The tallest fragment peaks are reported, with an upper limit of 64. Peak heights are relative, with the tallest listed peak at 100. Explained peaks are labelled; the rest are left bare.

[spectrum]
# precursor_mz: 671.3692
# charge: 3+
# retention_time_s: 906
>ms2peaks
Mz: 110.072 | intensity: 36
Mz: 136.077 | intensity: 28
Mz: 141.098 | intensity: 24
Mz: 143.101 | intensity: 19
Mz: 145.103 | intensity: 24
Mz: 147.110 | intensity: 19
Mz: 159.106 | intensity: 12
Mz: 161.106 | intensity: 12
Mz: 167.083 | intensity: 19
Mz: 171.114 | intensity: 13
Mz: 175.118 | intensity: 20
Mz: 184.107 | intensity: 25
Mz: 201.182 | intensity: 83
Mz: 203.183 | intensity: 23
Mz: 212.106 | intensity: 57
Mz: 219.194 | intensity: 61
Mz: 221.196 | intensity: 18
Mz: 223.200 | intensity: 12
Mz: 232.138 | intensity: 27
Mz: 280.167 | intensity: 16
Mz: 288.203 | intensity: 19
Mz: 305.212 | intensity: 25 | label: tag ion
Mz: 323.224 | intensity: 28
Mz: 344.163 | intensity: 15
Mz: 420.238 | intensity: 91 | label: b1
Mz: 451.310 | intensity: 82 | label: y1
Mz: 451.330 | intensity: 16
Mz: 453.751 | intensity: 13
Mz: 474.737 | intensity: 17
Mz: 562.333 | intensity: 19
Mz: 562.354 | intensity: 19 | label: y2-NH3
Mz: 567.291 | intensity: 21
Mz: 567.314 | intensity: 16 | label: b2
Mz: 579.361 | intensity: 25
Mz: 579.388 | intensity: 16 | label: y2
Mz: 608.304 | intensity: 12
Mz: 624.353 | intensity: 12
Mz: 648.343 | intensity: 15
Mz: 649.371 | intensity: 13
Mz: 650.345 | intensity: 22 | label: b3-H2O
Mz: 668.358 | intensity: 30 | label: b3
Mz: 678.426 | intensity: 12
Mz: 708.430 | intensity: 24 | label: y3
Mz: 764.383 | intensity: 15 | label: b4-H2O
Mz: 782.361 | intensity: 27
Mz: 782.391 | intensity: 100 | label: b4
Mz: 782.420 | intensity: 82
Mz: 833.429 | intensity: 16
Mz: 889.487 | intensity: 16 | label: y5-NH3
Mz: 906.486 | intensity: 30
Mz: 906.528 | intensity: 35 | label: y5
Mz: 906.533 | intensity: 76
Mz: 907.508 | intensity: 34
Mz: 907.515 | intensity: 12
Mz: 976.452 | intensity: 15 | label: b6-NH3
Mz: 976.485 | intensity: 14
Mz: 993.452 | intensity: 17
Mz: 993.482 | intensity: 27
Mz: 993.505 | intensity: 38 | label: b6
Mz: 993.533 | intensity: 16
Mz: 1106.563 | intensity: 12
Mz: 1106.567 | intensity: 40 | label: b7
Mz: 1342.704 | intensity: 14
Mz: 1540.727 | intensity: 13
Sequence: (+304.21)-DFTNPNLPTEQK(+304.21) - 99%
PTMs: an iTRAQ 8-plex tag on the N-terminus and an iTRAQ 8-plex tag on K12; Formula: C75[13C]14H142N22[15N]2O28; Calculated monoisotopic mass: 2011.0836 Da; Cleavages seen: 9 of 11; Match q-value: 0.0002; Measured neutral mass: 2011.086 Da

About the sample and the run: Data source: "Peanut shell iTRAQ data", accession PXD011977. This sample is of Arachis hypogaea origin. Sample conditions: run type: fraction series; material: shell; extract: high-pH reversed-phase peptide fraction; itraq channels: mixed treatment conditions. Digestion of the proteins employed trypsin. These spectra were measured on TripleTOF 5600.